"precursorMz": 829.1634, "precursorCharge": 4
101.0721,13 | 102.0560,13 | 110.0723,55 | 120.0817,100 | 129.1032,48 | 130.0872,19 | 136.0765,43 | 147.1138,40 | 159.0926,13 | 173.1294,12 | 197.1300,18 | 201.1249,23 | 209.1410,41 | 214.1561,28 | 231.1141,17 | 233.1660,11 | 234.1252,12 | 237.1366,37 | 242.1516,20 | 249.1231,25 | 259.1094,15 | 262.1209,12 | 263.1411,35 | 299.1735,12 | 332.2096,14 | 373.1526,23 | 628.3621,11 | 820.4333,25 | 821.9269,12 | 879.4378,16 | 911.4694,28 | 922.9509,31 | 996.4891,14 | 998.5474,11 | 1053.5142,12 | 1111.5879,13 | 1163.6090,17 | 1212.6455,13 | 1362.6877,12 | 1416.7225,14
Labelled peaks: 147.1138 y1, 237.1366 b2, 129.1032 y1-H2O, 130.0872 y1-NH3, 332.2096 b3-H2O, 209.1410 a2, 242.1516 int. AVA, 101.0721 imm Q, 102.0560 imm E, 110.0723 imm H, 120.0817 imm F, 136.0765 imm Y
Match: HVILQESDEVDKMYDEVVFDHLHAVAFK, tentative
Neutral mass: 3312.624 Da

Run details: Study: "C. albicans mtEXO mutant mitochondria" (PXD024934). The origin of the sample is Candida albicans. Sample conditions: material: isolated mitochondria; extract: FASP trypsin digest. Cleaved with trypsin. The mass spectrometer used was LTQ Orbitrap Elite, with HCD as the fragmentation method.